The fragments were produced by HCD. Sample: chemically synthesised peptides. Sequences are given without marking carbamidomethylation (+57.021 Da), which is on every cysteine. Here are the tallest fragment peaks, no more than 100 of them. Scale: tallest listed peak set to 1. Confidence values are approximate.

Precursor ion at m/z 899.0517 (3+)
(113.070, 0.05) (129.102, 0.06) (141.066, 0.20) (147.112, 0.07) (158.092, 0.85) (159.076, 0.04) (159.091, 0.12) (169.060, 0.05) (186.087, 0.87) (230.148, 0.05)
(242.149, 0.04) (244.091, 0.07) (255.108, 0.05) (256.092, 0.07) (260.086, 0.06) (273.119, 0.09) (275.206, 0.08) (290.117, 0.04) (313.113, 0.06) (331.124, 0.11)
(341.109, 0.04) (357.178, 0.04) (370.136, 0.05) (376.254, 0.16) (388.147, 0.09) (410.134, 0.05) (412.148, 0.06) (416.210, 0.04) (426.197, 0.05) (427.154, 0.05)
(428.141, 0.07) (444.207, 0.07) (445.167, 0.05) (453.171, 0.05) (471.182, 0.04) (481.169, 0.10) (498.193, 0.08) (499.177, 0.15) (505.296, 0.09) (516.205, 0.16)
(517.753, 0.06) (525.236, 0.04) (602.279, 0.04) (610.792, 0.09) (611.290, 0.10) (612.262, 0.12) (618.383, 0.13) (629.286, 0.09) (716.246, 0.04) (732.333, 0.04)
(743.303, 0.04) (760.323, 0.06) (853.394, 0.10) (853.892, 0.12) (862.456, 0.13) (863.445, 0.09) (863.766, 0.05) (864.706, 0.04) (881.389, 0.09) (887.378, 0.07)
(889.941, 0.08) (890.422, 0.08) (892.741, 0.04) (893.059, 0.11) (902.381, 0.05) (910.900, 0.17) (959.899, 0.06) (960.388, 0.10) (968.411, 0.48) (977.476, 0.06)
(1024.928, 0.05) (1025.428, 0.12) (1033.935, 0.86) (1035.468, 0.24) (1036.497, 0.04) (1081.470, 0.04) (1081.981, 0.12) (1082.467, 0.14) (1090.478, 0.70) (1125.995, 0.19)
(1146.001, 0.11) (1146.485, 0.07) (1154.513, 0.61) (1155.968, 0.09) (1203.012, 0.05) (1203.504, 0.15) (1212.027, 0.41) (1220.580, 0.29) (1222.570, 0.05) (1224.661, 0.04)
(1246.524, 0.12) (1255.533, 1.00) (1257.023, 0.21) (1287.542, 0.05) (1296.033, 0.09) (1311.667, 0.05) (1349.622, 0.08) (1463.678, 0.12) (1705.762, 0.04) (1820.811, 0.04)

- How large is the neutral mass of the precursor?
  Evaluating 3 × (m/z − 1.00728) gives 2694.133 Da.

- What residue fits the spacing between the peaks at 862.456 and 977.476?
  With a residue mass of 115.027, aspartate (D) matches the gap of 115.020.

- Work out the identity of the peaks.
  147.112 [y1 +K]; 275.206 [y2 +K]; 376.254 [y3 +T]; 505.296 [y4 +E]; 618.383 [y5 +L]; 862.456 [y7 +ED]; 977.476 [y8 +D]; 517.753 [y9^2 +G]; 1220.580 [y10 +W]; 610.792 [y10^2]; 1349.622 [y11 +E]; 1463.678 [y12 +N]; 732.333 [y12^2]; 1705.762 [y14 +NQ]; 853.394 [y14^2]; 1820.811 [y15 +D]; 910.900 [y15^2]; 968.411 [y16^2 +D]; 1033.935 [y17^2 +M]; 1090.478 [y18^2 +L]; 1125.995 [y19^2 +A]; 1154.513 [y20^2 +G]; 1212.027 [y21^2 +D]; 1255.533 [y22^2 +S]; 186.087 [b2 +NA]; 273.119 [b3 +S]; 388.147 [b4 +D]; 445.167 [b5 +G]; 516.205 [b6 +A]; 629.286 [b7 +L]; 760.323 [b8 +M]; 129.102 [y1-H2O]; 602.279 [y10-NH3^2]; 902.381 [y15-NH3^2]; 959.899 [y16-NH3^2]; 1024.928 [y17-H2O^2]; 1025.428 [y17-NH3^2]; 1081.470 [y18-H2O^2]; 1146.001 [y20-NH3^2]; 1203.012 [y21-H2O^2]; 1203.504 [y21-NH3^2]; 1246.524 [y22-H2O^2]; 169.060 [b2-NH3]; 255.108 [b3-H2O]; 256.092 [b3-NH3]; 370.136 [b4-H2O]; 427.154 [b5-H2O]; 428.141 [b5-NH3]; 498.193 [b6-H2O]; 499.177 [b6-NH3]; 612.262 [b7-NH3]; 743.303 [b8-NH3]; 158.092 [a2]; 893.059 [parent-H2O^3]; 141.066 [internal-AS-H2O]; 159.076 [internal-AS]; 230.148 [internal-TK]; 242.149 [internal-GAL]; 244.091 [internal-NE]; 260.086 [internal-SDG]; 331.124 [internal-ASDG]; 357.178 [internal-DGAL]; 159.091 [imm(W)]; 611.290 [y10^2 iso1]; 853.892 [y14^2 iso1]

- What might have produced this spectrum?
  NASDGALMDDNQNEWGDEDLETKK
Match probability: 0.99

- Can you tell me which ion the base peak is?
  m/z 1255.533 is labelled y22^2, which refers to the last 22 residues (SDGALMDDNQNEWGDEDLETKK), charge 2+.